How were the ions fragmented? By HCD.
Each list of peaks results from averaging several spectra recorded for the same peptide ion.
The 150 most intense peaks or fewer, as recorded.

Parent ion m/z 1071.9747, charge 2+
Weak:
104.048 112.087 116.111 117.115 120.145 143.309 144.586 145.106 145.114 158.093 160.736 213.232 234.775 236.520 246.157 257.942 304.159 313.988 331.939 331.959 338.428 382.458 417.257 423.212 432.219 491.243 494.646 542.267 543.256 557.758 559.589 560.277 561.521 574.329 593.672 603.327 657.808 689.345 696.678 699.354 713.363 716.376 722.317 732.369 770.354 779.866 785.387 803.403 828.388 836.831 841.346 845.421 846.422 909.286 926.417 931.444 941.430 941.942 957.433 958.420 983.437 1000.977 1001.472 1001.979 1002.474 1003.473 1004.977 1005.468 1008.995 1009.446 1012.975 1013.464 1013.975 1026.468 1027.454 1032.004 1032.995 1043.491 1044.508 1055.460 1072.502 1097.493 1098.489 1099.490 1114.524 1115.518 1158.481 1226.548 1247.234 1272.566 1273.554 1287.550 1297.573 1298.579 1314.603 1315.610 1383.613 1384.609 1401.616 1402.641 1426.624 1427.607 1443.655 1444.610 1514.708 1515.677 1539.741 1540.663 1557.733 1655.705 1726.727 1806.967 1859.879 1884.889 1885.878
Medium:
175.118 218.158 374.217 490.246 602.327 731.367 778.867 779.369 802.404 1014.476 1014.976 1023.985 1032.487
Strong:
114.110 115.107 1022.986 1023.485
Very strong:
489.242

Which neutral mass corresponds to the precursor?
Multiplying (m/z − 1.00728) by 2 gives a neutral mass of 2141.935 Da.

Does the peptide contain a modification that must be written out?
Yes, the following: an iTRAQ 4-plex tag on the N-terminus and phosphorylation on S9.

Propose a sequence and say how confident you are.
{"(+144.10)-TQDIEAEAS(+79.97)EERQQER": "confident, 99%"}

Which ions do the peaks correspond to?
489.242 b3, 115.107 reporter ion, 114.110 reporter ion, 1022.986 prec-H3PO4^2, 1023.485 prec-H3PO4^2 iso1, 175.118 y1, 731.367 b5, 1023.985 prec-H3PO4^2 iso2, 602.327 b4, 490.246 b3 iso1, 778.867 y13-H3PO4^2, 779.369 y13-H3PO4^2 iso1, 802.404 b6, 218.158 a1, 374.217 b2, 931.444 b7, 560.277 y4, 246.157 b1, 1114.524 y9-H3PO4, 145.106 cleaved tag, 779.866 y13-H3PO4^2 iso2, 1002.474 b8, 732.369 b5 iso1, 845.421 y6, 116.111 reporter ion, 699.354 y5-NH3, 574.329 a4, 1443.655 y12-H3PO4, 785.387 b6-NH3, 304.159 y2, 1043.491 y8-H3PO4, 1314.603 y11-H3PO4, 803.403 b6 iso1, 1115.518 y9-H3PO4 iso1, 603.327 b4 iso1, 432.219 y3, 543.256 y4-NH3, 1315.610 y11-H3PO4 iso1, 657.808 y11-H3PO4^2, 828.388 y6-NH3, 112.087 imm R-NH3, 716.376 y5, 117.115 reporter ion, 158.093 y1-NH3, 1003.473 b8 iso1, 542.267 y4-H2O, 1044.508 y8-H3PO4 iso1, 722.317 y12-H3PO4^2, 846.422 y6 iso1, 557.758 y9-H3PO4^2, 957.433 y7-NH3, 713.363 b5-H2O, 491.243 b3 iso2

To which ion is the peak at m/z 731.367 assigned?
The ion b5 accounts for m/z 731.367: the first 5 residues (TQDIE), charge 1+.

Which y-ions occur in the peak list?
y1, y2, y3, y4, y5 and y6.